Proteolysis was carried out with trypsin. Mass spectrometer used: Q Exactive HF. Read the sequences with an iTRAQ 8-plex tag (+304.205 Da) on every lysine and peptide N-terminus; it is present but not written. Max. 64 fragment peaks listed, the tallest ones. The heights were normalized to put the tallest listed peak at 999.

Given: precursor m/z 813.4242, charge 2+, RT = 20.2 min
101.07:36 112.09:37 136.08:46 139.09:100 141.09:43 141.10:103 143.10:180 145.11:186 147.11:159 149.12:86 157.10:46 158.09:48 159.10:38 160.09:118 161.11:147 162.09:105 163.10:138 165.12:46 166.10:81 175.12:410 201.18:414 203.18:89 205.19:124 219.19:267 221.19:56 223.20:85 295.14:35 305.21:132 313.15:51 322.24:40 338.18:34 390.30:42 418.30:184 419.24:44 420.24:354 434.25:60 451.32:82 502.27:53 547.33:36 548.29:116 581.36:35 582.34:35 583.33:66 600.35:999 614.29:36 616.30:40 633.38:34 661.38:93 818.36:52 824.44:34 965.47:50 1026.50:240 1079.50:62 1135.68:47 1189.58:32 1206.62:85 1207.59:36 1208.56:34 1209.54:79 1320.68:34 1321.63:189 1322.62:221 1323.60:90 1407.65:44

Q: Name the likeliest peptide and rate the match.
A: DQLYSDPSQIR (prob. 99%)

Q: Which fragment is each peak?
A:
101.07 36 immonium Q
112.09 37 immonium R-NH3
136.08 46 immonium Y
139.09 100 ?
141.09 43 ?
141.10 103 ?
143.10 180 ?
145.11 186 ?
147.11 159 ?
149.12 86 ?
157.10 46 ?
158.09 48 y1-NH3
159.10 38 ?
160.09 118 ?
161.11 147 ?
162.09 105 ?
163.10 138 ?
165.12 46 ?
166.10 81 ?
175.12 410 y1
201.18 414 ?
203.18 89 ?
205.19 124 ?
219.19 267 ?
221.19 56 ?
223.20 85 ?
295.14 35 int PSQ-H2O
305.21 132 intact tag
313.15 51 int PSQ
322.24 40 ?
338.18 34 ?
390.30 42 ?
418.30 184 ?
419.24 44 ?
420.24 354 b1
434.25 60 ?
451.32 82 ?
502.27 53 ?
547.33 36 ?
548.29 116 b2
581.36 35 ?
582.34 35 y5-H2O
583.33 66 y5-NH3
600.35 999 y5
614.29 36 ?
616.30 40 ?
633.38 34 a3
661.38 93 b3
818.36 52 ?
824.44 34 b4
965.47 50 y8
1026.50 240 b6
1079.50 62 ?
1135.68 47 ?
1189.58 32 y10-NH3
1206.62 85 y10
1207.59 36 ?
1208.56 34 ?
1209.54 79 ?
1320.68 34 ?
1321.63 189 b9-NH3
1322.62 221 ?
1323.60 90 ?
1407.65 44 ?

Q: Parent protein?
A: Reticulon (A0A3Q1GEH3), residues 488 to 498 (other genes whose proteins hold it: 1).

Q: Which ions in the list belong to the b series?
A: b1, b2, b3, b4 and b6.